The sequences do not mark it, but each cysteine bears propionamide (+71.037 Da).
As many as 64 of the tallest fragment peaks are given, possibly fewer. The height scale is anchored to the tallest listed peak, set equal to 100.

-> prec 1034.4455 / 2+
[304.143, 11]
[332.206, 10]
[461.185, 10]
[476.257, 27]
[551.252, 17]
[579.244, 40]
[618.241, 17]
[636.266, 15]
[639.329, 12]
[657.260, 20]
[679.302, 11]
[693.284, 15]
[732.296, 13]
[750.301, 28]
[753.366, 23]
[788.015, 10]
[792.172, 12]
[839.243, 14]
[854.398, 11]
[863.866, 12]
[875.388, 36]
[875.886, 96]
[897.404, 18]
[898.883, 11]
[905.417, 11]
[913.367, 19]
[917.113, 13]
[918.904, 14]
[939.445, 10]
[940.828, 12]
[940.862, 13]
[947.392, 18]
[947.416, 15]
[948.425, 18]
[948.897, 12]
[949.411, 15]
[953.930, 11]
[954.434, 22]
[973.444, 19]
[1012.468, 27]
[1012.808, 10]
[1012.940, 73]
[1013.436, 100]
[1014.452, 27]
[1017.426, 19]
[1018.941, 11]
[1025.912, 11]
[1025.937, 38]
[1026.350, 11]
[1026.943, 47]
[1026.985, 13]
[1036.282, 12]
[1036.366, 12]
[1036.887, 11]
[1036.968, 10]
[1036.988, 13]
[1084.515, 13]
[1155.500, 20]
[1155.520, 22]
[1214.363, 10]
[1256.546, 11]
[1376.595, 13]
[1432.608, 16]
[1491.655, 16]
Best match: SSGSPYGGGYGSGGGSGGYGSR(+0.98)R
P(correct): 70%
Other candidates: SSGSPYGGGYGSGGGSGGYGSRR(+0.98) (20%)
Source protein: Heterogeneous nuclear ribonucleoprotein A3 (HNRNPA3, P51991)
Taxon: Homo sapiens
Neutral mass: 2066.876 Da
Interpreted peaks for the leading candidate:
  332.206 y2
  476.257 y4
  551.252 a6
  579.244 b6
  636.266 b7
  639.329 y5
  679.302 y15-H2O++
  693.284 b8
  732.296 b9-H2O
  750.301 b9
  753.366 y7
  875.388 y19++
  913.367 b10
  918.904 y20++
  947.392 b22++
  947.416 y21++
  954.434 y10
  1025.937 p-NH3++
  1155.520 y13
  1432.608 y16

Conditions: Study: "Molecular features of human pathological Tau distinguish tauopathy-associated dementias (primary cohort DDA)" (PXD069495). The sample was prepared from Homo sapiens. Conditions of this sample: material: cerebral cortex; clinical group: chronic traumatic encephalopathy; extract: sarkosyl-insoluble fraction. Protein digestion was performed with trypsin. The peptides were measured on timsTOF Pro.